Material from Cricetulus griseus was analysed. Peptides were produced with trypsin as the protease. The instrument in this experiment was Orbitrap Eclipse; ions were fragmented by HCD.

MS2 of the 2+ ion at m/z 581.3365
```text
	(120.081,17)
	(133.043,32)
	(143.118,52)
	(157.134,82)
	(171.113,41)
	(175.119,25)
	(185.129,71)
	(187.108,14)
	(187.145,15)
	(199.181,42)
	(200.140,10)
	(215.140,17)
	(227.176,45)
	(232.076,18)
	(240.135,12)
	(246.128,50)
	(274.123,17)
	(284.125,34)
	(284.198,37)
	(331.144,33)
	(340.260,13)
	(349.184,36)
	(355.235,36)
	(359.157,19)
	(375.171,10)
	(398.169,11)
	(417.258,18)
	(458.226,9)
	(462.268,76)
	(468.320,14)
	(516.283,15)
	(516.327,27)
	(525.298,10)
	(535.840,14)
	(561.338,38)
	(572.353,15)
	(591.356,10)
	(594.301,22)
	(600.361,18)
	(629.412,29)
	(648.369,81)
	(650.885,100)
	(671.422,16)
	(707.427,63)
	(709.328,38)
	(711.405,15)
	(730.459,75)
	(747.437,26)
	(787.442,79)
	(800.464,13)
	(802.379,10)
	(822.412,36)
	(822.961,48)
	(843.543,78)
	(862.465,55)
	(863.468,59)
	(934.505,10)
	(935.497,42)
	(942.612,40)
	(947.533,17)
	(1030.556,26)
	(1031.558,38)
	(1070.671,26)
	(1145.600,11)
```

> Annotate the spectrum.
175.119 (y1), 594.301 (y5), 709.328 (y6), 822.412 (y7), 935.497 (y8), 227.176 (b2), 340.260 (b3), 1031.558 (y9-17), 516.283 (y9-17^2), 199.181 (a2)

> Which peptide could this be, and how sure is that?
LLLLDYAANR
Estimated probability: 0.99
Not ruled out: nothing close
Further peaks fit a co-eluting peptide: AIVAIENPADVSVISSR/3 at m/z 580.99, with 185.129 (b2), 284.198 (b3), 349.184 (y3), 355.235 (b4), 462.268 (y4), 468.320 (b5), 561.338 (y5), 648.369 (y6), 711.405 (b7), 747.437 (y7), 862.465 (y8), 1030.556 (y10)